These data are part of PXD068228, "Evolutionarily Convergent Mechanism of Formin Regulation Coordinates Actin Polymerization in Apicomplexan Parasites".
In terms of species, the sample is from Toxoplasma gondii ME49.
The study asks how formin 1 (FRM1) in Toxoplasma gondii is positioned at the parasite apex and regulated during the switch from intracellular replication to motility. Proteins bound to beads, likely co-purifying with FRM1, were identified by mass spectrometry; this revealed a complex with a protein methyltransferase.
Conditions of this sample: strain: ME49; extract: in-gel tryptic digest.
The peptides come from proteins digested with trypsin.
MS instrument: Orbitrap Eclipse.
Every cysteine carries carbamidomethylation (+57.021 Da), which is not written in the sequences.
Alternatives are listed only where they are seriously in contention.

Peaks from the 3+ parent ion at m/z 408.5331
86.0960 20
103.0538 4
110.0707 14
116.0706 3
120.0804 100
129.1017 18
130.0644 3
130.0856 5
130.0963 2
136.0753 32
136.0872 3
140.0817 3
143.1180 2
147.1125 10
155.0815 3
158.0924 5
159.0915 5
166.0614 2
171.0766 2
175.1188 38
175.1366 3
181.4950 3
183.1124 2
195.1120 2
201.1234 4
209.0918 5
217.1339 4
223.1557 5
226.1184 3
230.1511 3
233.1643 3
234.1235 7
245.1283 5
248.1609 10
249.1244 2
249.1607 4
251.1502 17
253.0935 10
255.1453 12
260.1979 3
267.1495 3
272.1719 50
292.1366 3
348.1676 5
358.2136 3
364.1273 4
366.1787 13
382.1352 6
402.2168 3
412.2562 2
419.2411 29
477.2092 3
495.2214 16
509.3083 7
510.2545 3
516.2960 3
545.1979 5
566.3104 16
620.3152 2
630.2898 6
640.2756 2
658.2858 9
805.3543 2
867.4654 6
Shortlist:
1) LHDEYFFPR (confident)
PTMs: none
Monoisotopic mass: 1222.5771 Da
Precursor error: +0.3 ppm
Share of listed intensity explained: 74%
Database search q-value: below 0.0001
Protein's organism: Toxoplasma gondii
Observed mass: 1222.577 Da
Residues the ladder does not order: L1-H2
Fragment annotation: 120.0804 = Imm-F, 272.1719 = y2, 175.1188 = y1, 136.0753 = Imm-Y, 419.2411 = y3, 86.0960 = Imm-L/I, 251.1502 = b2, 566.3104 = y4, 495.2214 = b4, 110.0707 = Imm-H, 366.1787 = b3, 255.1453 = y2-NH3, 253.0935 = int(HD), 658.2858 = b5, 630.2898 = a5, 382.1352 = int(HDE), 245.1283 = int(FP), 545.1979 = int(HDEY), 158.0924 = y1-NH3, 223.1557 = a2, 348.1676 = b3-H2O, 217.1339 = int(FP-CO), 364.1273 = int(HDE-H2O), 402.2168 = y3-NH3, 477.2092 = b4-H2O, 640.2756 = b5-H2O, 805.3543 = b6